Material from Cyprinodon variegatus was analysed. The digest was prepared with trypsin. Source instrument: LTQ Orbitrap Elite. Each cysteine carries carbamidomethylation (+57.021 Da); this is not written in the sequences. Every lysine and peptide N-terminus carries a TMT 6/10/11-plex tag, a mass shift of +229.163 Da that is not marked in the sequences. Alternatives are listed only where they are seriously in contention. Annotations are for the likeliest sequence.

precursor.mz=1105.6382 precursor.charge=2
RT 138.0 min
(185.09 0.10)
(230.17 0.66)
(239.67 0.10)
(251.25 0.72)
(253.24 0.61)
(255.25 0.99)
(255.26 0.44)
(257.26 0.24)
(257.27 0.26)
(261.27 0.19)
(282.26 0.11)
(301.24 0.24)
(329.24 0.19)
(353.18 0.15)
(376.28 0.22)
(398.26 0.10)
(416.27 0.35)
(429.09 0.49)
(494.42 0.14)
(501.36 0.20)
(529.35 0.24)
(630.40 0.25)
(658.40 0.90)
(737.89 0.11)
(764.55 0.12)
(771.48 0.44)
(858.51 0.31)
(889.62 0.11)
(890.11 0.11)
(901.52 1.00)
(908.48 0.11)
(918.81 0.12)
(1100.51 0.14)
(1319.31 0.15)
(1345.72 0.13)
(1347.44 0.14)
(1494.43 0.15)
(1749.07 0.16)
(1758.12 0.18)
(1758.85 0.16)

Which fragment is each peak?
376.28: y1, 901.52: y6, 329.24: b1, 416.27: b2, 529.35: b3, 658.40: b4, 771.48: b5, 858.51: b6, 398.26: b2-H2O, 301.24: a1, 501.36: a3, 630.40: a4, 353.18: internal PSPA, 230.17: intact tag

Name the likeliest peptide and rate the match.
VSLELSPSPAVPGEEIK (0.99)

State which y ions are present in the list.
y1 and y6.

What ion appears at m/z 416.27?
The identity of the m/z 416.27 peak is b2: the first 2 residues (VS), charge 1+.

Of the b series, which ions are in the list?
b1, b2, b3, b4, b5 and b6.

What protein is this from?
Alpha-2-macroglobulin-P-like (A0A3Q2EBV8), residues 398 to 414.